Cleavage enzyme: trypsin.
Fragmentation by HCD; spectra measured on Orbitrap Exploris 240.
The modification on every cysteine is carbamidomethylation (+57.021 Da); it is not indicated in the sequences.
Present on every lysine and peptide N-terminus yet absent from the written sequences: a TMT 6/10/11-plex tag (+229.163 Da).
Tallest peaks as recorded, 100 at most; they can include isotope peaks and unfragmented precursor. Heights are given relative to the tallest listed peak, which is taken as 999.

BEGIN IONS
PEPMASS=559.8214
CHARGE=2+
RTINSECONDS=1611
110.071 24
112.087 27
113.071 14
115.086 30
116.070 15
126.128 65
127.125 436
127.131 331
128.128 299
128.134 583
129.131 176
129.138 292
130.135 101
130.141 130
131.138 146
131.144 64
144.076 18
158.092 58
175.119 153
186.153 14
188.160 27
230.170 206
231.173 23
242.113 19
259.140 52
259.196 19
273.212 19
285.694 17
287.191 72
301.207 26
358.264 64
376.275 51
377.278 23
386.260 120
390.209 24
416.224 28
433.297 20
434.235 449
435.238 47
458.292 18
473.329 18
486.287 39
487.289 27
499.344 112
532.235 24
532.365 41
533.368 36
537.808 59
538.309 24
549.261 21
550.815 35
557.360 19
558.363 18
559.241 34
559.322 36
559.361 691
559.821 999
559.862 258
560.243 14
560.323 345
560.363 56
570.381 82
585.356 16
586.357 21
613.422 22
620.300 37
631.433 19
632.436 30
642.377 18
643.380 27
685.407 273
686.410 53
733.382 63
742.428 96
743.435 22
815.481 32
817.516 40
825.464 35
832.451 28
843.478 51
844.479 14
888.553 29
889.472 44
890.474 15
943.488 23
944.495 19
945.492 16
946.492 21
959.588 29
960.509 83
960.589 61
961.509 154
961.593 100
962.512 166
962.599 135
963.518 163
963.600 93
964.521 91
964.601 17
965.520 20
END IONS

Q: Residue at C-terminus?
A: It is arginine (R).

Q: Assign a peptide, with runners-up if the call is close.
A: GVLADGTTR (prob. 99%)

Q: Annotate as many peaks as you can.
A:
R-NH3 immonium	112.087
reporter	126.128
reporter	127.125
reporter	127.131
reporter	128.128
reporter	128.134
reporter	129.131
reporter	129.138
reporter	130.135
reporter	130.141
reporter	131.138
reporter	131.144
y1-NH3+	158.092
y1+	175.119
tag ion	230.170
tag ion 13C	231.173
y2-NH3+	259.140
a1+	259.196
b1+	287.191
a2+	358.264
b2+	386.260
y4-H2O+	416.224
y4+	434.235
y4+ 13C	435.238
b3+	499.344
y5-NH3+	532.235
y5+	549.261
parent-H2O++	550.815
parent++	559.821
parent++ 13C	560.323
b4+	570.381
y6+	620.300
b5+	685.407
b5+ 13C	686.410
y7+	733.382
b6+	742.428
b6+ 13C	743.435
a7+	815.481
b7-H2O+	825.464
y8+	832.451
b7+	843.478
b7+ 13C	844.479
Further peaks fit a co-eluting peptide: AGQVGVK, charge 2, m/z 558.86; its peaks: y1+ 376.275, b3+ 486.287, y3+ 532.365, b4+ 585.356, y4+ 631.433, b5+ 642.377